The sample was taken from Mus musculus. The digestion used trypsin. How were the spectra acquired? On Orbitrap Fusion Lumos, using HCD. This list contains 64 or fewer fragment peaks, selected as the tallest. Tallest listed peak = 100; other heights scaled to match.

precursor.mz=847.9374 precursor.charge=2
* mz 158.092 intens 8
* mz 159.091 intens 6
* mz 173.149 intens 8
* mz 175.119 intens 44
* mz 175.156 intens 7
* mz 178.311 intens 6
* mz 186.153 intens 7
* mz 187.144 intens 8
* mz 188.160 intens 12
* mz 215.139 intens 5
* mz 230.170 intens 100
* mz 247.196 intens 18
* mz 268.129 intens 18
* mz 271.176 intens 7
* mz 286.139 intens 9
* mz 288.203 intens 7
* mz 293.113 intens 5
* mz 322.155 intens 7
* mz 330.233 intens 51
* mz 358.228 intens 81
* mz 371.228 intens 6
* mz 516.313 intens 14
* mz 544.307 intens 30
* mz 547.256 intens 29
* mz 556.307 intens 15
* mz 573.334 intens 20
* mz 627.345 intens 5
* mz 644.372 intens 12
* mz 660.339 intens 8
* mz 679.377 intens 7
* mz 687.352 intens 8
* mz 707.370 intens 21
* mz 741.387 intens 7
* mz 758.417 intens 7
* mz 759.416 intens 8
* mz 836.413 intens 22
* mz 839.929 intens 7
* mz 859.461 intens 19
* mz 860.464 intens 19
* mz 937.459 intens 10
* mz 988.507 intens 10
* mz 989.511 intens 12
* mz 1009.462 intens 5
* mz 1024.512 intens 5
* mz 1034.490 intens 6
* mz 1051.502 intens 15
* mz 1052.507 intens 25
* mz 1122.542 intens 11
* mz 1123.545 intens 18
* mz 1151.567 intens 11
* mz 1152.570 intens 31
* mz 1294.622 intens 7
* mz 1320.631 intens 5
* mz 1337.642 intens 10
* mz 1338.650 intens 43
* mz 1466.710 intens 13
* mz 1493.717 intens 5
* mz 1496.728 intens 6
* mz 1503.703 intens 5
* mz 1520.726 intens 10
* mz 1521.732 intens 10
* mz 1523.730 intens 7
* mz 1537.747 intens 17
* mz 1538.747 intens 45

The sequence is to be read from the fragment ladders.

The uncharged mass of the precursor at m/z 847.9374 (2+) is 1693.860 Da.

y ladder as read from the C-terminus, with water plus a proton (19.018) as the base:
y1 175.119: +156.101 = R
y2 288.203: +113.084 = L/I
y 573.334: +285.131 = a gap, perhaps E + R, or V + W
y 644.372: +71.038 = A
y 758.417: +114.045 = N
y 859.461: +101.044 = T
y 988.507: +129.046 = E
y 1151.567: +163.060 = Y
y 1337.642: +186.075 = W
Step from the final y ion to the whole peptide (MH+): 357.23 = Q with the terminal +229.16

b ladder from the N-terminus, baseline proton = 1.007:
b1 358.228: +357.221 = Q with the terminal +229.16
b2 544.307: +186.079 = W
b3 707.370: +163.063 = Y
b4 836.413: +129.043 = E
b5 937.459: +101.046 = T
b6 1051.502: +114.043 = N
b7 1122.542: +71.040 = A

Together the steps give [+229.1629]-QWYETNA[gap 285.131]LR, with each open stretch written as its mass. Each L may be isoleucine.

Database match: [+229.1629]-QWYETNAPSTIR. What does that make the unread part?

285.131 = PST (calculated 285.132)
Its calculated mass is 1693.863 Da, and the precursor gives 1693.860.

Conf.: 99%
Ion assignments: 230.170: cleaved tag; 358.228: b1; 330.233: a1; 175.119: y1; 544.307: b2; 836.413: b4; 707.370: b3; 573.334: y5; 860.464: y8 iso1; 859.461: y8; 268.129: int(PST-H2O); 1051.502: b6; 556.307: y5-NH3; 516.313: a2; 644.372: y6; 1151.567: y10; 1122.542: b7; 1337.642: y11; 937.459: b5; 988.507: y9; 286.139: int(PST); 187.144: int(TI-CO); 158.092: y1-NH3; 679.377: a3; 271.176: y2-NH3; 288.203: y2; 741.387: y7-NH3; 758.417: y7; 159.091: imm. W; 627.345: y6-NH3; 293.113: int(YE); 215.139: int(TI); 1320.631: y11-NH3